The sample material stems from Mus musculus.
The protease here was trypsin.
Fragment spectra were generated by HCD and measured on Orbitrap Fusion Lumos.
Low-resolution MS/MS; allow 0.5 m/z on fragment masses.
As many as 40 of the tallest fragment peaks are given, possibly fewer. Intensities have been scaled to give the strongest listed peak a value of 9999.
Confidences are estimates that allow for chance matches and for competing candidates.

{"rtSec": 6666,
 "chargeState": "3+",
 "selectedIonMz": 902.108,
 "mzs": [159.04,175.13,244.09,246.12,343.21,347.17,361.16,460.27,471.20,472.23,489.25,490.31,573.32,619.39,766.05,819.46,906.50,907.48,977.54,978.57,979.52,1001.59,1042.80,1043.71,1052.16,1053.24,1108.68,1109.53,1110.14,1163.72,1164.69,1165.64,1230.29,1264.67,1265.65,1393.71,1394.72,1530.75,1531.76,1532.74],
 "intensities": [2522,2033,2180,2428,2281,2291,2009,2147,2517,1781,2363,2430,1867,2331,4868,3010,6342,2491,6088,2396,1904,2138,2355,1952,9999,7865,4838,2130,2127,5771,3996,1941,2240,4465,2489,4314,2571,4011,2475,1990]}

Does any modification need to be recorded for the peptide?
No.

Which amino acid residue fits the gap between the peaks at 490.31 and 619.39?
The gap is 129.08, which matches glutamate (E), residue mass 129.04.

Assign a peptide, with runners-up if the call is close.
- SGTDQITNMLIHETWASSIEALMR, probability 0.99

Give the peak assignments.
y18^2 (1052.16) | y8 (906.50) | y9 (977.54) | y10 (1163.72) | y13^2 (766.05) | y19^2 (1108.68) | y11 (1264.67) | y12 (1393.71) | y13 (1530.75) | y10 13C (1164.69) | y7 (819.46) | y12 13C (1394.72) | Imm-W (159.04) | b5-H2O (471.20) | y8 13C (907.48) | y13 13C (1531.76) | y4 (490.31) | b3 (246.12) | y9 13C (978.57) | b5 (489.25) | y5 (619.39) | y21^2 (1230.29) | y17^2 (1001.59) | y1 (175.13) | b4 (361.16)

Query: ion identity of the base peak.
The ion at m/z 1052.16 is y18^2, corresponding to the last 18 residues (TNMLIHETWASSIEALMR), charge 2+.